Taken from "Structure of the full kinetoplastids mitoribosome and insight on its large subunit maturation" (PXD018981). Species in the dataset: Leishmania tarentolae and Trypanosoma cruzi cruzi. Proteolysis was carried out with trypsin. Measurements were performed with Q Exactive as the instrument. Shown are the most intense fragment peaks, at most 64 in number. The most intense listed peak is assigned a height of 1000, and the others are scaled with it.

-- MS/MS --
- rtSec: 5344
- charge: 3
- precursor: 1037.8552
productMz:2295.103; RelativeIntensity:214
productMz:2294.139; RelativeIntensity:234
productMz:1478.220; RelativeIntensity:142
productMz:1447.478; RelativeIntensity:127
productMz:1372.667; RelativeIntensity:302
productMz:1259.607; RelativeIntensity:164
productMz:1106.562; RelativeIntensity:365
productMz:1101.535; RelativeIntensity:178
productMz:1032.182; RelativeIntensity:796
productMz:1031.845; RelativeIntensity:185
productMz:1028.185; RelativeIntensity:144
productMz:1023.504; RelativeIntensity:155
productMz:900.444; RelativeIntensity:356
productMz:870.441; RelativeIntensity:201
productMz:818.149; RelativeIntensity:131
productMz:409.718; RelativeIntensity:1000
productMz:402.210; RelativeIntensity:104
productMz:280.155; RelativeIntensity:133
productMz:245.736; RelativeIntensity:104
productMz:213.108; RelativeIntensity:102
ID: RPTLSETDGGSASIPVGGVAASPADTSAPMRR
ID confidence: 0.60
Lower-ranked matches: none of these (confidence 0.40)
Neutral mass: 3110.544 Da
Ion assignments: 409.718: y7^2+, 870.441: y18^2+, 900.444: b8, 1031.845: parent-18^3+, 1032.182: parent-17^3+, 1101.535: b11, 1106.562: y24^2+, 1259.607: b13, 1372.667: b14, 1478.220: y31^2+, 2294.139: b25